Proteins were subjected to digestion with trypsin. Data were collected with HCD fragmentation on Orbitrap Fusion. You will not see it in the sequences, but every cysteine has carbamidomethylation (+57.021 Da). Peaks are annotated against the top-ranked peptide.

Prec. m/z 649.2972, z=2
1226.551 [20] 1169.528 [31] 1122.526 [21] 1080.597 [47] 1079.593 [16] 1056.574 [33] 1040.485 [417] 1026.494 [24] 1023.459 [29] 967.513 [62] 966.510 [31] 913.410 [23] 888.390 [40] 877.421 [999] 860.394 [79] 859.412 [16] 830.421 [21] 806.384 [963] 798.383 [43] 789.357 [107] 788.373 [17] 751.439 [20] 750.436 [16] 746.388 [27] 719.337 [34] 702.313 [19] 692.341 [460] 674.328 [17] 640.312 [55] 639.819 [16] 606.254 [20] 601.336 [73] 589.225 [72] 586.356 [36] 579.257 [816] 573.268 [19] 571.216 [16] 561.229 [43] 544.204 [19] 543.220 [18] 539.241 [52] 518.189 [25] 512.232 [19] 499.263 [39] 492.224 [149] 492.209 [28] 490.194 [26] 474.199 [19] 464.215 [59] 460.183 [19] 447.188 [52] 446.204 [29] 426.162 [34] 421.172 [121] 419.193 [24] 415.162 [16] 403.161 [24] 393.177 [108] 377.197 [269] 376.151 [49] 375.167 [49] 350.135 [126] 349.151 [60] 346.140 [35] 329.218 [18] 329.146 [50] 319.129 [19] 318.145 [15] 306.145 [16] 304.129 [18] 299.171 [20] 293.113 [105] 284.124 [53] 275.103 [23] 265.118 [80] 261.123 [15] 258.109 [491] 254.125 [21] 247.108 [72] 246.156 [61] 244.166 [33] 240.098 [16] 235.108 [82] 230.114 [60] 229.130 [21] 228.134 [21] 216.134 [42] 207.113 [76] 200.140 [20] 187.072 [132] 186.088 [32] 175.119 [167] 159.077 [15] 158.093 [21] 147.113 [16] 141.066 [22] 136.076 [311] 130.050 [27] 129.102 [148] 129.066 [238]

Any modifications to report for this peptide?
None.

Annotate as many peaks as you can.
175.119 = y1 +R; 246.156 = y2 +A; 377.197 = y3 +M; 492.224 = y4 +D; 579.257 = y5 +S; 692.341 = y6 +L; 806.384 = y7 +N; 877.421 = y8 +A; 1040.485 = y9 +Y; 1169.528 = y10 +E; 1226.551 = y11 +G; 129.066 = b2 +AG; 258.109 = b3 +E; 421.172 = b4 +Y; 492.209 = b5 +A; 606.254 = b6 +N; 719.337 = b7 +L; 158.093 = y1-NH3; 229.130 = y2-NH3; 674.328 = y6-H2O; 788.373 = y7-H2O; 789.357 = y7-NH3; 859.412 = y8-H2O; 860.394 = y8-NH3; 1023.459 = y9-NH3; 512.232 = y9-NH3++; 240.098 = b3-H2O; 403.161 = b4-H2O; 474.199 = b5-H2O; 589.225 = b6-NH3; 702.313 = b7-NH3; 230.114 = a3; 393.177 = a4; 464.215 = a5; 159.077 = GE-CO internal; 186.088 = AN internal; 187.072 = GE internal; 200.140 = NL-CO internal; 207.113 = YA-CO internal; 228.134 = NL internal; 235.108 = YA internal; 265.118 = EY-CO internal; 275.103 = EY-H2O internal; 293.113 = EY internal; 299.171 = ANL internal; 349.151 = YAN internal; 350.135 = GEY internal; 447.188 = LSDM internal; 136.076 = imm(Y)

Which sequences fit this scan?
#1 AGEYANLSDMAR (prob. 0.99)